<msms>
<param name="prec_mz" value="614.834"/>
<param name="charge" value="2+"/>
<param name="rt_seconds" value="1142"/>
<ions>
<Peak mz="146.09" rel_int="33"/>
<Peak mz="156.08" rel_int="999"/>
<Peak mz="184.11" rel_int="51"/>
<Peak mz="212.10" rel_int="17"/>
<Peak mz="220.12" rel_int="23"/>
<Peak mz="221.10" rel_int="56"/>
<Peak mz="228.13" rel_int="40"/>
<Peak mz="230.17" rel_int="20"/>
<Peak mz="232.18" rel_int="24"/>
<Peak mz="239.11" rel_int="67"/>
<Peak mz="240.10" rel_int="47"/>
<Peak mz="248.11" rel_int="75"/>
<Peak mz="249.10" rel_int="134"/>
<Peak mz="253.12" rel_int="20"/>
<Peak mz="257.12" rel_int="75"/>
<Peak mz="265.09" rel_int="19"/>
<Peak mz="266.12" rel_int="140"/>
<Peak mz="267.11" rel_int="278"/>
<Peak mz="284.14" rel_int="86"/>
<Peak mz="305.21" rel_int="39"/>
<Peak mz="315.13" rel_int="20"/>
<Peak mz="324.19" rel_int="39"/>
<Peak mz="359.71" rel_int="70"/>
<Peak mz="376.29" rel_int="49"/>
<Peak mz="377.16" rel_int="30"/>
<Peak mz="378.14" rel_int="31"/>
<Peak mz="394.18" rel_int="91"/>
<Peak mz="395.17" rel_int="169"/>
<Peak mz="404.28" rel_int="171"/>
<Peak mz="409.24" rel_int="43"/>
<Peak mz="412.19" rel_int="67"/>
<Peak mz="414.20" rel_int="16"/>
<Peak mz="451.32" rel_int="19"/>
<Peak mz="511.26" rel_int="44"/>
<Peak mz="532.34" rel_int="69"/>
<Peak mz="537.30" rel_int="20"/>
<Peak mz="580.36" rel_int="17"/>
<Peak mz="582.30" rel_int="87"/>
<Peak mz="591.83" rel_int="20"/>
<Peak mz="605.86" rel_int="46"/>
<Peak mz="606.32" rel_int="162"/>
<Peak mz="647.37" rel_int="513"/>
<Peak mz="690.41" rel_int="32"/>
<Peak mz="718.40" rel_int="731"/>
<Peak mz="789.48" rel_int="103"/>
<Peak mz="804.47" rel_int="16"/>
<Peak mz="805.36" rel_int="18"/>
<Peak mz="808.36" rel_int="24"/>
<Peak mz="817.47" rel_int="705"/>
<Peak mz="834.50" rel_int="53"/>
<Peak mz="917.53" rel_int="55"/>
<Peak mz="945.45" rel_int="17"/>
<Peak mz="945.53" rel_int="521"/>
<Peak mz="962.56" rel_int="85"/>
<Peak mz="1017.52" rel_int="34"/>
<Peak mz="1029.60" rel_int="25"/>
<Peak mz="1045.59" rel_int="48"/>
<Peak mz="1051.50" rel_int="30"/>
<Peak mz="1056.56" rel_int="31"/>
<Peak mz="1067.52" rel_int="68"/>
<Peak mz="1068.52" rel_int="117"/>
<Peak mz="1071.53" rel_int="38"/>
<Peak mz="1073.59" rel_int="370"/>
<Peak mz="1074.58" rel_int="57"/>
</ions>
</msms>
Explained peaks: 156.08 = y1 +H | 284.14 = y2 +Q | 412.19 = y3 +Q | 511.26 = y4 +V | 582.30 = y5 +A | 404.28 = b1 +[+304.2071]-V | 532.34 = b2 +Q | 647.37 = b3 +D | 718.40 = b4 +A | 817.47 = b5 +V | 945.53 = b6 +Q | 1073.59 = b7 +Q | 266.12 = y2-H2O | 267.11 = y2-NH3 | 394.18 = y3-H2O | 395.17 = y3-NH3 | 808.36 = y7-NH3 | 1056.56 = b7-NH3 | 376.29 = a1 | 690.41 = a4 | 789.48 = a5 | 917.53 = a6 | 1045.59 = a7 | 606.32 = precursor-NH3 2+ | 228.13 = internal VQ | 257.12 = internal QQ | 315.13 = internal QDA | 414.20 = internal QDAV | 305.21 = whole tag
Call: [+304.2071]-VQDAVQQH
Estimated probability: 99%
PTMs: a TMTpro tag on the N-terminus | Molecular formula: C46[13C]7H86N14[15N]2O17 | Theoretical neutral mass: 1227.6532 Da | Intensity explained: 79% | Cleavages seen: 7 of 7 | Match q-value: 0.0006 | Source protein: ATPase family AAA domain-containing protein 3A (Atad3a, Q925I1) | Protein's organism: Mus musculus | Peptide ends: one end was not made by the enzyme

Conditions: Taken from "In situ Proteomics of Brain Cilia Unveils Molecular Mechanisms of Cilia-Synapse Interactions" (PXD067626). Species of origin: Mus musculus. Sample details: extract: streptavidin-enriched biotinylated proteins; fraction: fraction 2. For digestion, trypsin was used. Fragmentation technique: HCD.